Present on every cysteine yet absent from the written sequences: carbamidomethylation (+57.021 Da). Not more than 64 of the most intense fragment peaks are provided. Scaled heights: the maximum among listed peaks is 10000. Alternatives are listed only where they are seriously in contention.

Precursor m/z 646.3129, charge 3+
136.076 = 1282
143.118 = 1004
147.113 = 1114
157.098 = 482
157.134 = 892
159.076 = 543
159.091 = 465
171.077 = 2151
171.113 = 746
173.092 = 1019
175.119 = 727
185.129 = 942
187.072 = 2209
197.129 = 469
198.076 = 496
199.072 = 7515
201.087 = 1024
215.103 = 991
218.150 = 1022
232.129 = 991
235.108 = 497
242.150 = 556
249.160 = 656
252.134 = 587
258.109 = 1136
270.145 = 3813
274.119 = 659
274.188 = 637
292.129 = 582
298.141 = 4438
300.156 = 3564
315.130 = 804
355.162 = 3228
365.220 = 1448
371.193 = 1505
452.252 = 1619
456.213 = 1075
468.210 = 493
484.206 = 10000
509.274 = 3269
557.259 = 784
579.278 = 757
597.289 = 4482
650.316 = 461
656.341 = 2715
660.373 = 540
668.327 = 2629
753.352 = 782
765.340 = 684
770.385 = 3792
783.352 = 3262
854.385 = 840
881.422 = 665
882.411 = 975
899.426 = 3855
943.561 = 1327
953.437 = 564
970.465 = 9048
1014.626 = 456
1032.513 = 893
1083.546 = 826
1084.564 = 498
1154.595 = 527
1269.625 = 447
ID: [Delta:H(2)C(2)]-DGVGELADAIAENFGSFAK
Match probability: 90%
Not ruled out: none close
Modified residues: an acetaldehyde adduct on the N-terminus; Precursor error: -2.3 ppm; Matched intensity: 86%; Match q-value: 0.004; Protein: Superoxide dismutase (sodF1, A0ABY3Z643); Location: 95-113; Species: Streptomyces rimosus
Fragment assignments: 147.113 [y1], 218.150 [y2], 365.220 [y3], 452.252 [y4], 509.274 [y5], 656.341 [y6], 770.385 [y7], 899.426 [y8], 970.465 [y9], 1083.546 [y10], 1154.595 [y11], 1269.625 [y12], 199.072 [b2], 298.141 [b3], 355.162 [b4], 484.206 [b5], 597.289 [b6], 668.327 [b7], 783.352 [b8], 854.385 [b9], 753.352 [y7-NH3], 881.422 [y8-H2O], 953.437 [y9-NH3], 579.278 [b6-H2O], 650.316 [b7-H2O], 765.340 [b8-H2O], 171.077 [a2], 270.145 [a3], 456.213 [a5], 157.098 [GV internal], 157.134 [LA-CO internal], 159.076 [GE-CO internal], 173.092 [AE-CO internal], 185.129 [LA internal], 187.072 [GE internal], 201.087 [AE internal], 235.108 [SF internal], 258.109 [ADA internal], 274.119 [FGS-H2O internal], 292.129 [FGS internal], 300.156 [GEL internal], 315.130 [AEN internal], 371.193 [GELA internal]

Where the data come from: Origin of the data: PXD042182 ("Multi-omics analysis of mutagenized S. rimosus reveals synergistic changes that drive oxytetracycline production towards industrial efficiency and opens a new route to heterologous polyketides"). The specimen is from Streptomyces rimosus subsp. rimosus. Sample conditions: material: cells. Protein cleavage by trypsin. The experiment used Q Exactive HF as its mass spectrometer. These are deconvoluted peaks, so an ion of higher charge, the precursor included, can appear at its 1+ m/z.